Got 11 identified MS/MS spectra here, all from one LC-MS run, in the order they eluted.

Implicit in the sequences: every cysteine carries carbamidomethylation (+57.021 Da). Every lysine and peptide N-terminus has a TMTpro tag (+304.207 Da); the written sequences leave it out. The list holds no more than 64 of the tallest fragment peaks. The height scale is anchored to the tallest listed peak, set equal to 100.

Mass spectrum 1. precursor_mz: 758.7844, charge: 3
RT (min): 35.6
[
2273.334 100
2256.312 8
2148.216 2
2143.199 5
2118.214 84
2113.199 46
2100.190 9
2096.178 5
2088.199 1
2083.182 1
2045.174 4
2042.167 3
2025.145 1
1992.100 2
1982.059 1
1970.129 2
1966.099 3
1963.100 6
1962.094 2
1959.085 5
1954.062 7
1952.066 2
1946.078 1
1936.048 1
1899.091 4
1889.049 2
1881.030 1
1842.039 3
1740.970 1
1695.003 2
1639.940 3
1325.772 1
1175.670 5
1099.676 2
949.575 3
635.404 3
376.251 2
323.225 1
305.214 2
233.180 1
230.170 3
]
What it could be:
#1 AGFSKPEASRPSK (0.90)
Peak annotations:
mz,ion
1175.670,y8
1899.091,y12
949.575,y6
1639.940,b10
635.404,y3
305.214,cleaved tag
376.251,b1
1099.676,b5
1695.003,y10
1325.772,b7

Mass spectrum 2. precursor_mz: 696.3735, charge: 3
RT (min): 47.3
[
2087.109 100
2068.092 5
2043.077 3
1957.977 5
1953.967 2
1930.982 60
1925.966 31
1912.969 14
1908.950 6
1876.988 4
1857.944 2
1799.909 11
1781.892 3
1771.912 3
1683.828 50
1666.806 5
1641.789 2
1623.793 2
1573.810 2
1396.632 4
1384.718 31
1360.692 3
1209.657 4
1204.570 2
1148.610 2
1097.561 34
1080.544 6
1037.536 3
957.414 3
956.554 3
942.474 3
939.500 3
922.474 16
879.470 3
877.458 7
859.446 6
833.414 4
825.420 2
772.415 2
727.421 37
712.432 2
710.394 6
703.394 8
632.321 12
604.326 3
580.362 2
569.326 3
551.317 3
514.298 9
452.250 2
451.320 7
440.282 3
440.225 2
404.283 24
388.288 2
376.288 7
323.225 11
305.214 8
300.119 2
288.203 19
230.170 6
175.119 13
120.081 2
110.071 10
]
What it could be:
#1 VPSDSSLGTPDGRPELR (0.99)
Peak annotations:
mz,ion
2087.109,prec
1683.828,y16
727.421,y6
1097.561,y10
1384.718,y13
404.283,b1
288.203,y2
922.474,y8-17
175.119,y1
1799.909,b15
514.298,y4
703.394,b4
305.214,cleaved tag
877.458,b6
376.288,a1
1080.544,y10-17
859.446,b6-18
710.394,y6-17
1666.806,y16-17
833.414,y16-18^2+
1360.692,b11
939.500,y8
1781.892,b15-18
1771.912,a15
825.420,y7-17
1573.810,b13
300.119,internal PSD
772.415,b5-18
1148.610,b9
440.225,internal GRPE

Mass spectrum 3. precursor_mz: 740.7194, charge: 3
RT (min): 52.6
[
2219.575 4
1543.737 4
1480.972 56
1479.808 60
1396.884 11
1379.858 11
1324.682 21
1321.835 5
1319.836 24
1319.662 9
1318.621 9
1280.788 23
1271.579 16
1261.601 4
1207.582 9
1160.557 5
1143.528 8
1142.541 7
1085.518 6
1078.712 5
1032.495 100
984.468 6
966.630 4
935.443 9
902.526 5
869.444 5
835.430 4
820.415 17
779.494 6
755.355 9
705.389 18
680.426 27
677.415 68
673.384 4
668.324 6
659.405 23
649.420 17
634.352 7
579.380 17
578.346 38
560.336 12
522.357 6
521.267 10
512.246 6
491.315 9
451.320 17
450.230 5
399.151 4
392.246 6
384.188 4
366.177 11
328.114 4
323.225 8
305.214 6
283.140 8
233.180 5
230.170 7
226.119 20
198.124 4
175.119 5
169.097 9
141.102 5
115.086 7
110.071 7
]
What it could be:
#1 SVSVPQGTQPDDALASTSR (0.99)
Peak annotations:
mz,ion
1032.495,y10
677.415,b4
578.346,b3
659.405,b4-18
226.119,internal PQ
705.389,y7
820.415,y8
649.420,a4
560.336,b3-18
521.267,y5
1318.621,y13
935.443,y9
491.315,b2
283.140,internal PQG
1143.528,y11-17
1142.541,y11-18
634.352,y6
305.214,cleaved tag
512.246,internal PQGTQ
392.246,b1
175.119,y1
450.230,y4
1160.557,y11
902.526,b6
384.188,internal PQGT
399.151,internal PDDA
1261.601,y12
1543.737,y15
198.124,internal PQ-28
328.114,internal PDD

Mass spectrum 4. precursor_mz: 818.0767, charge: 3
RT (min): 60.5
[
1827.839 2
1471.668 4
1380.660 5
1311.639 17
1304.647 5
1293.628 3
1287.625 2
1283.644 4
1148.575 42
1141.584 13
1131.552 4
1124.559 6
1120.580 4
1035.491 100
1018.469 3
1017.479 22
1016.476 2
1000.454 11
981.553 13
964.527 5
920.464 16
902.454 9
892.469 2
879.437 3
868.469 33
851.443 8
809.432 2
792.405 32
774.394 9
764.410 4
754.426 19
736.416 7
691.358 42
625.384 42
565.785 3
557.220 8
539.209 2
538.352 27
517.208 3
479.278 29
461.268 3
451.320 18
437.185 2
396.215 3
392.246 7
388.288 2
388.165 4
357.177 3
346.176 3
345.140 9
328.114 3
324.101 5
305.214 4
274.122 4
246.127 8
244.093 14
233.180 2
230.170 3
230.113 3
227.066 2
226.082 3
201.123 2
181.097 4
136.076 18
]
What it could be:
#1 SSPDTQDLYCLNESSK (0.99)
Peak annotations:
mz,ion
1035.491,b7
625.384,y3
1148.575,b8
691.358,b4
868.469,y5
792.405,b5
479.278,b2
538.352,y2
1017.479,b7-18
754.426,y4
136.076,imm. Y
451.320,y1
1311.639,b9
920.464,b6
244.093,internal QD
1141.584,y7
981.553,y6
774.394,b5-18
902.454,b6-18
345.140,internal DTQ
557.220,internal PDTQD
246.127,internal CL-28
851.443,y5-17
392.246,b1
736.416,y4-18
1124.559,y7-17
324.101,internal YC
1304.647,y8
964.527,y6-17
1471.668,b10
764.410,a5
1283.644,a9
1131.552,b8-17
274.122,internal CL
305.214,cleaved tag
1120.580,a8
388.165,internal CLN
1293.628,b9-18
461.268,b2-18
1018.469,b7-17
357.177,internal QDL
230.113,internal TQ
517.208,internal CLNE
1287.625,y8-17
1827.839,b13
892.469,a6
437.185,internal LYC

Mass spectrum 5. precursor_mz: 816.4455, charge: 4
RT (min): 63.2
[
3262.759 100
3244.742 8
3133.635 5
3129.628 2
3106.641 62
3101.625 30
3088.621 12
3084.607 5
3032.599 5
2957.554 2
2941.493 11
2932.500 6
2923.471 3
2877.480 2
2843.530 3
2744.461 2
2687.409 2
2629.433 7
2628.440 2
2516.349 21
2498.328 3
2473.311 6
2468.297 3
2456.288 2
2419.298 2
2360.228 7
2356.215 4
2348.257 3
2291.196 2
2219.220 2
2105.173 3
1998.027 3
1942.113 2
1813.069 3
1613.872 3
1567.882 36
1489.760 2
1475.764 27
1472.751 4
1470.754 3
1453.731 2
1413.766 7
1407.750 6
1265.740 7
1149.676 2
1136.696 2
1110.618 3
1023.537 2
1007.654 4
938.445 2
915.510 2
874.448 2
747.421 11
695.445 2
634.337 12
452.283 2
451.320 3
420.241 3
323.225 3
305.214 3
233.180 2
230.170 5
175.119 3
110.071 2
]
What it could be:
#1 DVDLPAENYEKDEESLSLKR (0.99)
Peak annotations:
mz,ion
3262.759,prec
2516.349,y16
634.337,b3
747.421,b4
2629.433,y17
1413.766,y19-17^2+
1265.740,y8
1007.654,y6
420.241,b1
2105.173,y12
1813.069,y10
175.119,y1
1998.027,b12
2498.328,y16-18
2348.257,y14
305.214,cleaved tag
2843.530,y19
2744.461,y18
1942.113,y11
2419.298,y15
2219.220,y13
1136.696,y7
915.510,b6

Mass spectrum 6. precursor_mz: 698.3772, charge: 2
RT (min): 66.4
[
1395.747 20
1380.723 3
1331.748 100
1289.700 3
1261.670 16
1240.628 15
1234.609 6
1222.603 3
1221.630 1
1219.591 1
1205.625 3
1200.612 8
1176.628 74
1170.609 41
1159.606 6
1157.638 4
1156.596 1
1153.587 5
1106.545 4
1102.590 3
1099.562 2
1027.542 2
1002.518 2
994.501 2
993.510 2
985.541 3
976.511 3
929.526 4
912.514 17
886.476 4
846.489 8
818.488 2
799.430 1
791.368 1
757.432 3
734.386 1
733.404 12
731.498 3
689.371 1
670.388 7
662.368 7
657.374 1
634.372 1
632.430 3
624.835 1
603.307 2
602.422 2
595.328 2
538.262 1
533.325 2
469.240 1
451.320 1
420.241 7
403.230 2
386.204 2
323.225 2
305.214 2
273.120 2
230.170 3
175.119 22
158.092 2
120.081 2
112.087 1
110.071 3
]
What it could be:
#1 DLEALM[+15.9949]LDR (0.99)
Peak annotations:
mz,ion
175.119,y1
1395.747,prec
912.514,y8-64
733.404,b4
846.489,b5
662.368,b3
420.241,b1
670.388,y6-64
1157.638,b8-64
929.526,b6-64
976.511,y8
273.120,y2-17
818.488,a5
305.214,cleaved tag
158.092,y1-17
533.325,b2
403.230,y3
386.204,y3-17
1221.630,b8
799.430,y7-64
689.371,prec-18^2+
634.372,a3
112.087,imm. R-17
734.386,y6

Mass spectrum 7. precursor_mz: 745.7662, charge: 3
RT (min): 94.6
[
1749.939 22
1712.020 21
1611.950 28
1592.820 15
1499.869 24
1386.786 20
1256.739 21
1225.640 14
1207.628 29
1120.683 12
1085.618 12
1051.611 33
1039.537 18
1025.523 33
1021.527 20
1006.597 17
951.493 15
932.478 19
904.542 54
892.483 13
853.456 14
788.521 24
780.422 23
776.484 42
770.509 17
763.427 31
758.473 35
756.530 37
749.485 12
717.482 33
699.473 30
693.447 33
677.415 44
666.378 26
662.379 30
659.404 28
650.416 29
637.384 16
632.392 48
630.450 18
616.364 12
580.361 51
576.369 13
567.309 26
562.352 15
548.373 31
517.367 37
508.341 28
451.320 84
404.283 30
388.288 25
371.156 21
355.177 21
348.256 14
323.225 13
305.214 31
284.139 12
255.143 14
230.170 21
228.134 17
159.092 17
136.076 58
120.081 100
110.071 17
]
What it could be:
#1 SALTVQFVTGSFIEK (0.99)
Peak annotations:
mz,ion
120.081,imm. F
451.320,y1
904.542,b6
580.361,y2
677.415,b4
776.484,b5
758.473,b5-18
1051.611,b7
693.447,y3
548.373,a3
305.214,cleaved tag
659.404,b4-18
666.378,y9^2+
562.352,y2-18
576.369,b3
1085.618,y7

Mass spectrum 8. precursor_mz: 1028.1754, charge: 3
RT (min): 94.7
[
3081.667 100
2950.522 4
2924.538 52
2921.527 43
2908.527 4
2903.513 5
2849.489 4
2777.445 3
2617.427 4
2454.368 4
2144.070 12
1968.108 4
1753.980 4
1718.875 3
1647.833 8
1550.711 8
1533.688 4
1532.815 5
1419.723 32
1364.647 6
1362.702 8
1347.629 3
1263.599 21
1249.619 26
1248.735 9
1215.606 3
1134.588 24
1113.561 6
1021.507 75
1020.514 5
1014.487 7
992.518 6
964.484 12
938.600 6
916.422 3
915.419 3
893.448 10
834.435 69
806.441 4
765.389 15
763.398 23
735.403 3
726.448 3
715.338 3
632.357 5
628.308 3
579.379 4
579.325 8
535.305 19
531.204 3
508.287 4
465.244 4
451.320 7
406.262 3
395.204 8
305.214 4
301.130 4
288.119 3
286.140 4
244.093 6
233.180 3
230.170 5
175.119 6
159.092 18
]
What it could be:
#1 TEPMAWNETADLGLDIGAQGEALGYR (0.99)
Peak annotations:
mz,ion
1021.507,y10
834.435,b5
1419.723,y14
1249.619,y12
1134.588,y11
763.398,b4
1263.599,b8
535.305,b2
159.092,imm. W
765.389,y7
964.484,y9
893.448,y8
395.204,y3
1550.711,b11
1647.833,y16
1362.702,y13
579.325,y5
244.093,internal NE
175.119,y1
1364.647,b9
992.518,a6
1020.514,b6
1532.815,y15
632.357,b3
301.130,internal WN
286.140,internal DLG
1533.688,b11-17
806.441,a5
305.214,cleaved tag
508.287,y4
406.262,b1
735.403,a4
1718.875,y17
1347.629,b9-17
288.119,internal TAD

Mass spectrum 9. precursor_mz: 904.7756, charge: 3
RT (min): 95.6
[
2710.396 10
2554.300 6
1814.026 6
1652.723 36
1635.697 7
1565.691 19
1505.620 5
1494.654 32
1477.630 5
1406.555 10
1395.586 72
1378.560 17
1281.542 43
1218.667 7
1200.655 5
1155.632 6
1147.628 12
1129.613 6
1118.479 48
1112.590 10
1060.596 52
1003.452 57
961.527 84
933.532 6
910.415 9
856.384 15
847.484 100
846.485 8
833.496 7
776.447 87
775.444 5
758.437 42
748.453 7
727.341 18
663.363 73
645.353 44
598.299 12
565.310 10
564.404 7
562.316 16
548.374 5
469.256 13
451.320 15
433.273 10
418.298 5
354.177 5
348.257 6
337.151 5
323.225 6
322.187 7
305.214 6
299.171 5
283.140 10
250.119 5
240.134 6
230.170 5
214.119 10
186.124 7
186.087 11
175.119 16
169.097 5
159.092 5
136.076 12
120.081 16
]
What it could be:
#1 QETLANVSAVNYDFEEEFFR (0.99)
Peak annotations:
mz,ion
847.484,b5
776.447,b4
961.527,b6
663.363,b3
1395.586,y10
1003.452,y7
1060.596,b7
1118.479,y8
645.353,b3-18
1281.542,y9
758.437,b4-18
1652.723,y13
1494.654,y11
1565.691,y12
727.341,y5
1378.560,y10-17
562.316,b2
175.119,y1
120.081,imm. F
856.384,y6
469.256,y3
598.299,y4
136.076,imm. Y
1147.628,b8
186.087,internal AN
433.273,b1
214.119,internal NV
322.187,y2
1635.697,y13-17
1218.667,b9
748.453,a4
186.124,internal NV-28
1129.613,b8-18
933.532,a6
305.214,cleaved tag
1200.655,b9-18
1477.630,y11-17
299.171,internal LAN

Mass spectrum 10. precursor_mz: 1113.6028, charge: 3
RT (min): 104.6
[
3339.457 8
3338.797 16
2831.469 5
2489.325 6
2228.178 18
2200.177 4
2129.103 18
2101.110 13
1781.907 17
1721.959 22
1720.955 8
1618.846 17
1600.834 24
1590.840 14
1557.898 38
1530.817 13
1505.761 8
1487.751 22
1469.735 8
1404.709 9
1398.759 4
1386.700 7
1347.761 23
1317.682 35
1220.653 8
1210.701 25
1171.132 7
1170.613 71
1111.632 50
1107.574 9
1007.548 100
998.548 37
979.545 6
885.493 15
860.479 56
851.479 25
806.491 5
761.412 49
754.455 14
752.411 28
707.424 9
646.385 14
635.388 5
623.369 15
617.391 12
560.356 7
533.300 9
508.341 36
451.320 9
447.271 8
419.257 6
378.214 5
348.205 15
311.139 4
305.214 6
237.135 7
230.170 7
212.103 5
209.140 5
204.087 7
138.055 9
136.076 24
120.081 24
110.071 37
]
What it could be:
#1 NNIDVFYFSTLYPLHVLFVEDGK (0.99)
Peak annotations:
mz,ion
1007.548,b6
1170.613,b7
860.479,b5
1111.632,y7
761.412,b4
1557.898,y11
998.548,y6
110.071,imm. H
508.341,y2
1317.682,b8
752.411,y4
851.479,y5
1210.701,y8
120.081,imm. F
1600.834,b11-18
136.076,imm. Y
1347.761,y9
1487.751,b10-18
2129.103,b15
2228.178,b16
1618.846,b11
1781.907,b12
3338.797,prec
623.369,y3
348.205,internal PLH
646.385,b3
1590.840,a11
2101.110,a15
533.300,b2
1404.709,b9
707.424,internal PLHVLF
451.320,y1
447.271,internal PLHV
1720.955,y12
1505.761,b10
560.356,internal PLHVL
1386.700,b9-18
237.135,internal HV
1171.132,b17^2+
419.257,b1
305.214,cleaved tag
2831.469,b21
209.140,internal HV-28
311.139,internal FY
2200.177,a16

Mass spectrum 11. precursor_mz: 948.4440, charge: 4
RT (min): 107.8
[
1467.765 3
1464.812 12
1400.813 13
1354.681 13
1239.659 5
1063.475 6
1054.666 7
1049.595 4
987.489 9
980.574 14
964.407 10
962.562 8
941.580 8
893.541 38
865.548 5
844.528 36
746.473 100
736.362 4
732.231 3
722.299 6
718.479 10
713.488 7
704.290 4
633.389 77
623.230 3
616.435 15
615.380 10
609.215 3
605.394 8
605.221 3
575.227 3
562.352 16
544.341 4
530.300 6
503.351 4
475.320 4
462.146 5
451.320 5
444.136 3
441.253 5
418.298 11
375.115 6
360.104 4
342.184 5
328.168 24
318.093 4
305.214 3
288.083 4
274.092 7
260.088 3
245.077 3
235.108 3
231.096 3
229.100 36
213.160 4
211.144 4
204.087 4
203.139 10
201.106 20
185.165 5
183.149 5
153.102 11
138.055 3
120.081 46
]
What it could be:
#1 LGSAIFSSGDDLGEDDEDAPMITGFSDDVPMVIA (0.90)
Peak annotations:
mz,ion
746.473,b5
633.389,b4
120.081,imm. F
893.541,b6
229.100,internal PM
328.168,internal VPM
201.106,internal PM-28
562.352,b3
980.574,b7
1354.681,b11
418.298,b1
718.479,a5
203.139,y2
615.380,b4-18
605.394,a4
962.562,b7-18
375.115,internal SGDD
530.300,y5
1239.659,b10
865.548,a6
185.165,internal VI-28
342.184,internal PMI
441.253,internal PMVI
544.341,b3-18
318.093,internal SDD
475.320,b2
213.160,internal VI
1049.595,b8-18
360.104,internal EDD
288.083,internal GDD
305.214,cleaved tag
260.088,internal SGD
1467.765,b12
245.077,internal ED
235.108,internal FS

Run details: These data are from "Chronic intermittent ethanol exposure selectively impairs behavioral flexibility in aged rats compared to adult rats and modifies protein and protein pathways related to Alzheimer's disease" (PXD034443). Sample from Rattus norvegicus. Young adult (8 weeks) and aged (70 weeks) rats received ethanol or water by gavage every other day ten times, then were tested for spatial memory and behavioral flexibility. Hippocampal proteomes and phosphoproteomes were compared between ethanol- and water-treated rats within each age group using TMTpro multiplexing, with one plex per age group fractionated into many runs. Sample details: material: hippocampus; time: young adult (8 weeks old at start); tmt mix: ethanol gavage and water gavage rats; fraction: 17. Proteins were subjected to digestion with trypsin. Data were collected on Q Exactive HF.